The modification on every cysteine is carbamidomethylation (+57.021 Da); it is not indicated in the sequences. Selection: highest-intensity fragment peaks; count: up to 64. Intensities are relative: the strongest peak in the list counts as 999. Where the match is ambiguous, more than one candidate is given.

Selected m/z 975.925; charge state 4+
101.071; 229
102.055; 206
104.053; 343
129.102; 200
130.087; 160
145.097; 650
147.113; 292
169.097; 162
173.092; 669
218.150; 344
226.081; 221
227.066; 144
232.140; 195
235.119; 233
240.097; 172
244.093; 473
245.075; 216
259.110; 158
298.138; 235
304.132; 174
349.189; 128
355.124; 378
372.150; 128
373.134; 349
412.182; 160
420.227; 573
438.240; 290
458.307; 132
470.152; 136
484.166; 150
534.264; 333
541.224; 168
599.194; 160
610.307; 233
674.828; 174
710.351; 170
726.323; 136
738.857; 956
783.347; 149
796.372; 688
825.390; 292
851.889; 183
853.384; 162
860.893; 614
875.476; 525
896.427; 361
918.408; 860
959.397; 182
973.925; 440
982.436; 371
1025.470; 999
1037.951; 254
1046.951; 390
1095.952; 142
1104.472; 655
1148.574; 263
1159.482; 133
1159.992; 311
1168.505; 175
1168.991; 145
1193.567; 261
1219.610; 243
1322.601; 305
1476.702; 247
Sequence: TAMSTPHVAEPAENEQDEQDEN[+0.9840]GAEASADLRADAMAK
Est. probability: 99%
Mods: deamidation on N22 | Monoisotopic mass: 3899.6698 Da | Bond coverage: 25 of 36 | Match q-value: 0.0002 | Protein match: Moesin (MSN, P26038) | Residues the ladder does not order: T1-A2, S4-H7, P11-A12, N14-E15, S27-D29, L30-D33
Matched peaks: imm(Q) 101.071, imm(E) 102.055, imm(M) 104.053, y1-H2O 129.102, y1-NH3 130.087, a2 145.097, y1 147.113, internal PA 169.097, b2 173.092, y2 218.150, internal EN-H2O 226.081, internal DE-H2O 227.066, internal PH 235.119, internal EN 244.093, internal DE 245.075, internal AEP 298.138, b3 304.132, y3 349.189, internal ENE-H2O 355.124, internal NEQ 372.150, internal ENE 373.134, internal PAEN 412.182, y4 420.227, y8++ 438.240, internal PHVAE 534.264, internal PAENE 541.224, y12++ 610.307, y13++ 674.828, y14++ 710.351, b7 726.323, y15++ 738.857, b15++ 783.347, y16++ 796.372, b8 825.390, y17-H2O++ 851.889, y17++ 860.893, y8 875.476, b9 896.427, y18++ 918.408, y19-NH3++ 973.925, y19++ 982.436, b10 1025.470, y20-H2O++ 1037.951, y20++ 1046.951, y21-NH3++ 1095.952, y21++ 1104.472, y11 1148.574, y22-NH3++ 1159.992, y22++ 1168.505, b12 1193.567, y12 1219.610, b13 1322.601, y15 1476.702

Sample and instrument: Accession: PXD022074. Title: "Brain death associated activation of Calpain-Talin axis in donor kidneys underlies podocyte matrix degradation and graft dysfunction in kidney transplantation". The biological source of the sample is Homo sapiens. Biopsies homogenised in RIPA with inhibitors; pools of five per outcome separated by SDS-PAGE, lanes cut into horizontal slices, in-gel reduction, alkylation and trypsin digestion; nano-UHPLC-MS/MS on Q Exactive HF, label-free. Protease for the digest: trypsin. The mass spectrometer was Q Exactive HF.